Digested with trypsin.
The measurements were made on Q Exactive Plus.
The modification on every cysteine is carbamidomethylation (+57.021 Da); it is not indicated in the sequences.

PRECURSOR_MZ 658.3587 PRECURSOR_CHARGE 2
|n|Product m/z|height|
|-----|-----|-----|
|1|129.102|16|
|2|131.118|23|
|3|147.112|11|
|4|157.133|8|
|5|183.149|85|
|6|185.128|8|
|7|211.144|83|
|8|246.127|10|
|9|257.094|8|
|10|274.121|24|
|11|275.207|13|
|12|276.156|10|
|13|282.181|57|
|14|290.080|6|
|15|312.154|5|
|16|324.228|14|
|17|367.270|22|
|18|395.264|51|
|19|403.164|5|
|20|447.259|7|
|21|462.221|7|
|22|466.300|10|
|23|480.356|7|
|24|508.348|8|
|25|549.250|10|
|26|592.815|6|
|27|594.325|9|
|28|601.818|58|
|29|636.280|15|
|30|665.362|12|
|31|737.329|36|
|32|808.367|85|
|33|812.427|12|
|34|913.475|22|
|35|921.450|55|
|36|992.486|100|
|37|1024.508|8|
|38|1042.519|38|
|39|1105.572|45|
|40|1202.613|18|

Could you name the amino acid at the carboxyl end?
Residue: lysine (K).

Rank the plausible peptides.
IPIAIATSSGEEK (confident, 99%)

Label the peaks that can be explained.
147.112 is y1; 276.156 is y2; 462.221 is y4; 549.250 is y5; 636.280 is y6; 737.329 is y7; 808.367 is y8; 921.450 is y9; 992.486 is y10; 1105.572 is y11; 1202.613 is y12; 601.818 is y12(2+); 211.144 is b2; 324.228 is b3; 395.264 is b4; 508.348 is b5; 129.102 is y1-18; 592.815 is y12-18(2+); 183.149 is a2; 367.270 is a4; 480.356 is a5; 157.133 is int. IA-28; 185.128 is int. IA; 282.181 is int. PIA; 466.300 is int. PIAIA
Likely interfering peptide: LCETFAFGDKK [z=2] - 274.121 is b2; 275.207 is y2; 403.164 is b3; 447.259 is y4; 594.325 is y5; 665.362 is y6; 812.427 is y7; 913.475 is y8; 1042.519 is y9